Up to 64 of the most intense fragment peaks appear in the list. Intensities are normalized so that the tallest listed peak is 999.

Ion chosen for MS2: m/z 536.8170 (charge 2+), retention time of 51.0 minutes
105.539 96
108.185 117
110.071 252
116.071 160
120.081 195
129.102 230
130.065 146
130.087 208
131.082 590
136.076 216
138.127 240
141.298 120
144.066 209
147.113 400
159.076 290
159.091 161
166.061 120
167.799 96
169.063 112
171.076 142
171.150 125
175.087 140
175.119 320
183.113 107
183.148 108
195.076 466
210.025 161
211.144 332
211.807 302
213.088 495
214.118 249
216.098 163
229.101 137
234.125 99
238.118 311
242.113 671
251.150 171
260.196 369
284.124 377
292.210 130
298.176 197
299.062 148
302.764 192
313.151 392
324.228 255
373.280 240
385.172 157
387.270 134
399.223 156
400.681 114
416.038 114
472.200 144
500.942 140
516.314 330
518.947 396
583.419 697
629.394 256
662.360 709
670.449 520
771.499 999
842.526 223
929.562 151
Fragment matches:
* 116.071 = a1
* 129.102 = y1-H2O
* 130.087 = y1-NH3
* 144.066 = b1
* 147.113 = y1
* 213.088 = b2-H2O
* 260.196 = y2
* 284.124 = b3-H2O
* 292.210 = y5²⁺
* 298.176 = internal-SPI
* 324.228 = internal-PII
* 373.280 = y3
* 385.172 = b4-H2O
* 399.223 = internal-TSPI
* 472.200 = b5-H2O
* 583.419 = y5
* 670.449 = y6
* 771.499 = y7
* 842.526 = y8
* 929.562 = y9
Likeliest peptide: [Acetyl]-TSATSPIILK (confidence 0.99)
Modifications: acetylation on the N-terminus | Monoisotopic mass: 1071.6176 Da | Precursor mass error: +1.7 ppm | Backbone bonds with an ion: 8 of 9 | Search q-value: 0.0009 | Order not fixed by the main ion series: P6-I7

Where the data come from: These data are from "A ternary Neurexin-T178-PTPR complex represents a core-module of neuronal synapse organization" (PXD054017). The study's record names Mus musculus and Rattus norvegicus. Conditions of this sample: genotype: T178B knockdown (shRNA); treatment: affinity purification with anti-PTPRS; method: Q Exactive HF-X, HCD top25. Protein digestion was performed with trypsin.